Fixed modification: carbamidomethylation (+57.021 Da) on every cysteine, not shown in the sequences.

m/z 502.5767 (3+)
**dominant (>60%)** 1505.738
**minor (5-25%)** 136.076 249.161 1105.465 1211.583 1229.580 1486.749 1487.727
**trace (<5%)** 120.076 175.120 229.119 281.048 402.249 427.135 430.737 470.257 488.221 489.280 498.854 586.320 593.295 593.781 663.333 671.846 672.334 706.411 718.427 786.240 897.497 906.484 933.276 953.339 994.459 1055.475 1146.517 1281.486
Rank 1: YLSYTLNPDLIR, carrying a calcium ion in place of two protons (+37.947 Da) at an undetermined site
Chance of being right: 20%
Runners-up: QKLMSSGNEENLR (5%)
Another sequence also explains some of the peaks.
Fragment annotation, taking the likeliest candidate:
* 136.076 = imm. Y
* 175.120 = y1
* 249.161 = a2
* 663.333 = y11-NH3^2+
* 671.846 = y11^2+
* 1105.465 = b9
* 1211.583 = y10-H2O
* 1229.580 = y10
* 1505.738 = prec

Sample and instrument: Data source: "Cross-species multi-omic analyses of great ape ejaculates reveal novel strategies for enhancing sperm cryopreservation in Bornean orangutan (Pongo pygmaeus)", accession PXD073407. The study covers Pan troglodytes and Pongo pygmaeus. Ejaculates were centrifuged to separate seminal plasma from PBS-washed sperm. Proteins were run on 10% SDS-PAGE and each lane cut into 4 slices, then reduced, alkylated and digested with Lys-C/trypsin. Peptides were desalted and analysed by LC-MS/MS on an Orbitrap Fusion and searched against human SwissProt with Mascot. Conditions of this sample: material: seminal plasma. Cleavage enzyme: trypsin. MS instrument: Orbitrap Fusion.